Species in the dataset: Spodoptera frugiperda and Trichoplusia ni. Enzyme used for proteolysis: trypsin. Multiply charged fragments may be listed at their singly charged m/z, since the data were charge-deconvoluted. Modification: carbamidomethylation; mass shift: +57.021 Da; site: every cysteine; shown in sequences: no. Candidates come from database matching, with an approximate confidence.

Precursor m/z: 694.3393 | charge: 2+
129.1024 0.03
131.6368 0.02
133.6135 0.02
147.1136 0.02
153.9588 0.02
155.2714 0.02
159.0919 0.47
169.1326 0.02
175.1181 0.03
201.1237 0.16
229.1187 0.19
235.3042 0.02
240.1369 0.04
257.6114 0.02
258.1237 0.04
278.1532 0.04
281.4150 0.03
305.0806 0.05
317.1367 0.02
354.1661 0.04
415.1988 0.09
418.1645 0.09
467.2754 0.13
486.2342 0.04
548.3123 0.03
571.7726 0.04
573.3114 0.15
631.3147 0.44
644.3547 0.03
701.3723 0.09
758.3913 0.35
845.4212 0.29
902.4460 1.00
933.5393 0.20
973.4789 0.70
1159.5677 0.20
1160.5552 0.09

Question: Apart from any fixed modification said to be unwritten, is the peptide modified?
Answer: No, nothing to report.

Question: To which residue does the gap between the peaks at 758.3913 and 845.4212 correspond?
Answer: The gap amounts to 87.0299; the matching residue is serine (S) at residue mass 87.0320.

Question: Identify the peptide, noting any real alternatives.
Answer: VEWAGSGGAGGAGGVR [99%]

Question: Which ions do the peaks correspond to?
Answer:
902.4460	y12
973.4789	y13
159.0919	imm W
758.3913	y10
845.4212	y11
1159.5677	y14
229.1187	b2
201.1237	a2
573.3114	y7
415.1988	b3
701.3723	y9
258.1237	WA internal
486.2342	b4
571.7726	y14-NH3(2+)
175.1181	y1
644.3547	y8

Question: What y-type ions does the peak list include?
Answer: y1, y7, y8, y9, y10, y11, y12, y13 and y14.

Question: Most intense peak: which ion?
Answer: The signal at m/z 902.4460 is annotated y12: the last 12 residues (GSGGAGGAGGVR), charge 1+.

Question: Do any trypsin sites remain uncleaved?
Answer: None.